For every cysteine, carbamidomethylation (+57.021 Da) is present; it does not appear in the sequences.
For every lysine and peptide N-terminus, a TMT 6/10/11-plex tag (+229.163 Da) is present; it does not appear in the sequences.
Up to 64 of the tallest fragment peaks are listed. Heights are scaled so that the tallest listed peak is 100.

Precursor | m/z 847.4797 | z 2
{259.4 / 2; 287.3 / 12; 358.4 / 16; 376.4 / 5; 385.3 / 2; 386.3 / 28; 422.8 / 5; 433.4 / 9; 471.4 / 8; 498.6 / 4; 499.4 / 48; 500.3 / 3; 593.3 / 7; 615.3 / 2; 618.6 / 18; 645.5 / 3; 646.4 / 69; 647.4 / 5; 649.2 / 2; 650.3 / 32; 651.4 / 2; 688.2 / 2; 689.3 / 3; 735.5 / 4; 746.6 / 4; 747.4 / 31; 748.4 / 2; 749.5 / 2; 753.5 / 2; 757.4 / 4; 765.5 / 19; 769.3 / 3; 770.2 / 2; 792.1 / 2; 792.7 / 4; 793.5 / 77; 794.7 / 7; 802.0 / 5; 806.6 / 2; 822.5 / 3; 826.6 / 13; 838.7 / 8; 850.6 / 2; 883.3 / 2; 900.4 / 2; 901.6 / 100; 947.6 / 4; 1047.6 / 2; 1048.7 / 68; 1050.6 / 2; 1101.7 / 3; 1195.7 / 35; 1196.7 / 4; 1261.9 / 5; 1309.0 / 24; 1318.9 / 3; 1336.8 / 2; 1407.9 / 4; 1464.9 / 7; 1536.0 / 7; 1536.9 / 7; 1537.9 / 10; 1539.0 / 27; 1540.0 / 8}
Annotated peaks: {"y_7": 901.6, "b_5": 793.5, "b_4": 646.4, "y_8": 1048.7, "b_3": 499.4, "y_9": 1195.7, "y_4": 650.3, "y_5": 747.4, "b_2": 386.3, "y_10": 1309.0, "a_5": 765.5, "a_4": 618.6, "a_2 or y_1-H2O": 358.4, "y_6-H2O": 826.6, "b_1": 287.3, "y_2": 433.4, "precursor-H2O^2": 838.7, "a_3": 471.4, "y_3": 593.3, "b_10": 1261.9, "y_1": 376.4, "y_6^2": 422.8, "b_4+i": 647.4, "b_7": 947.6, "y_9+i": 1196.7, "y_11": 1407.9, "b_9": 1101.7, "b_11": 1318.9, "b_3+i": 500.3, "a_6": 822.5, "y_5+i": 748.4, "b_6": 850.6, "y_4+i": 651.4}
Suggested sequence: GVLFFGPPGCGK
Conf.: very strong, 99%
PTMs: only the fixed ones
Explained intensity: 83%
Bond coverage: 11 of 11
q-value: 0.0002
Species: Paratrimastix pyriformis
Residues the ladder does not order: none

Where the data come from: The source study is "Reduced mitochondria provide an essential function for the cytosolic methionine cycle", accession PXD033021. Organism: Paratrimastix pyriformis. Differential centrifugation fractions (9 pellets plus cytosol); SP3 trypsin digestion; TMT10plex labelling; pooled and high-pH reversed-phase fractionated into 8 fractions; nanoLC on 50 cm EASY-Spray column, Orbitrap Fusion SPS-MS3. Conditions of this sample: material: cells; tmt channels: differential centrifugation subcellular fractions (LOPIT). The protein sample was treated with trypsin for digestion. The spectra come from Orbitrap Fusion, and fragmentation was by CID. Fragment tolerance: 0.5 m/z.